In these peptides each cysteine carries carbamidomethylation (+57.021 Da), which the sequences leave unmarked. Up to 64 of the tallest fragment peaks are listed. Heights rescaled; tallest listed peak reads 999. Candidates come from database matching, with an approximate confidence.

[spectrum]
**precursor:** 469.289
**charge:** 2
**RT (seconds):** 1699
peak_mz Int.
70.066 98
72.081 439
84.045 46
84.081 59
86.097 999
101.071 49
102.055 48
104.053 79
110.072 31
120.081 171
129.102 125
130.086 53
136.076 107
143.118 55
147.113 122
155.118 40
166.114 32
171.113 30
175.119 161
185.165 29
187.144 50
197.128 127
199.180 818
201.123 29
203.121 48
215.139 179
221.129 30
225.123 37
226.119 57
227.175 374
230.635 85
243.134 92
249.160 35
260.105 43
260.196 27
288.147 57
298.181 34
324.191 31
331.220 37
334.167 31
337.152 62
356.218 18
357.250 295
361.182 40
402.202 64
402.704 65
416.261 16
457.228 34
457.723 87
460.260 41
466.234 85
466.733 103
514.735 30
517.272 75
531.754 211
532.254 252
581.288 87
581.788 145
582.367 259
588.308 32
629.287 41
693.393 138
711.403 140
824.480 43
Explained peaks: y1+ +K at 147.11, y2+ +L at 260.20, y3+ +P at 357.25, y6+ +EPQ at 711.40, y7+ +L at 824.48, b2+ +LL at 227.18, b3+ +E at 356.22, y1-H2O+ at 129.10, y1-NH3+ at 130.09, y6-H2O+ at 693.39, a2+ at 199.18, LE-CO internal at 215.14, LE-H2O internal at 225.12, PQ internal at 226.12, LE internal at 243.13, imm P at 70.07, imm E-H2O at 84.05, imm K-NH3 at 84.08, imm L/I at 86.10, imm Q at 101.07, imm E at 102.06
Top hit: LLEPQPLK
Probability: 0.99
Elemental formula: C44H76N10O12
Explained intensity: 52%
Protein: Serpin domain-containing protein (PSYICH_LOCUS8965, A0A9P0GFL0)
Taxon: Psylliodes chrysocephalus
Neutral mass: 936.563 Da
Order not shown by the fragments: P4-Q5

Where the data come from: Source organism: Psylliodes chrysocephalus. Sample conditions: material: whole body, adult females (pool of 4). The digesting enzyme was trypsin. Tandem mass spectra were obtained on Q Exactive by means of HCD fragmentation.